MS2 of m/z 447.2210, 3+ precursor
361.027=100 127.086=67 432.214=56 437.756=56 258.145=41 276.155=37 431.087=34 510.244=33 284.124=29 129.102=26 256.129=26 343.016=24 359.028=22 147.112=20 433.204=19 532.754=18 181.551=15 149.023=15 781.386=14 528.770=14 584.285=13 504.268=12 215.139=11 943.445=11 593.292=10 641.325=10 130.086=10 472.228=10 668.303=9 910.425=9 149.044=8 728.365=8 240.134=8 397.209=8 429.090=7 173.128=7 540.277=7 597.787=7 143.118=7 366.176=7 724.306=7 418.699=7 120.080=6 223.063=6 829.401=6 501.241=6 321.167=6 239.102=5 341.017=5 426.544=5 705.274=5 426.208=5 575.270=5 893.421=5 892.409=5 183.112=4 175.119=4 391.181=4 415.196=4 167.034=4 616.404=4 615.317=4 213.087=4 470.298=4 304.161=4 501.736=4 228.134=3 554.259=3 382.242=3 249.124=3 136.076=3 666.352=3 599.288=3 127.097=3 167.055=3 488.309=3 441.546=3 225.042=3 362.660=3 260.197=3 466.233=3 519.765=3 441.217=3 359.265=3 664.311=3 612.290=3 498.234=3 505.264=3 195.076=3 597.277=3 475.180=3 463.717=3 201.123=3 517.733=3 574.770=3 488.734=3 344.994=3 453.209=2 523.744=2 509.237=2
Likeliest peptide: (+57.02)-PEINTSHLDEK
Est. probability: 0.75
Close rivals: PE(+57.02)INTSHLDEK - 0.05
Same sequence; the site is what is uncertain.
Protein: Isopentenyl-diphosphate Delta-isomerase 1 (Idi1, P58044)
Location: 2-12
Species: Mus musculus
Observed mass: 1338.641 Da
Peak assignments (first sequence):
| m/z | ion |
|---|---|
| 127.086 | a1 |
| 129.102 | y1-H2O |
| 130.086 | y1-NH3 |
| 147.112 | y1 |
| 256.129 | a2 |
| 258.145 | y2-H2O |
| 276.155 | y2 |
| 284.124 | b2 |
| 321.167 | y5^2+ |
| 366.176 | int HLD |
| 391.181 | y3 |
| 397.209 | b3 |
| 418.699 | b7^2+ |
| 441.217 | precursor-H2O^3+ |
| 441.546 | precursor-NH3^3+ |
| 453.209 | int SHLD |
| 463.717 | y8-NH3^2+ |
| 466.233 | b8-H2O^2+ |
| 472.228 | y8^2+ |
| 504.268 | y4 |
| 519.765 | y9-H2O^2+ |
| 523.744 | b9-H2O^2+ |
| 528.770 | y9^2+ |
| 532.754 | b9^2+ |
| 584.285 | y10-H2O^2+ |
| 593.292 | y10^2+ |
| 597.277 | b10^2+ |
| 641.325 | y5 |
| 728.365 | y6 |
| 829.401 | y7 |
| 943.445 | y8 |

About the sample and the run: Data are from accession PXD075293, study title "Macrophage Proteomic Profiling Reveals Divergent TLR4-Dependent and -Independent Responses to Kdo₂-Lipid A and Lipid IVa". The sample material stems from Mus musculus. The sample: strain: immortalized bone-marrow-derived macrophages (iBMDM); material: cells; genotype: wild type; treatment: Pam3CSK4 priming then transfected Kdo2-lipid A (double stimulation); time: 6 h priming then 24 h transfection. The proteins had been digested by trypsin. The peptide ions were fragmented by HCD; the mass spectrometer was LTQ Orbitrap Elite.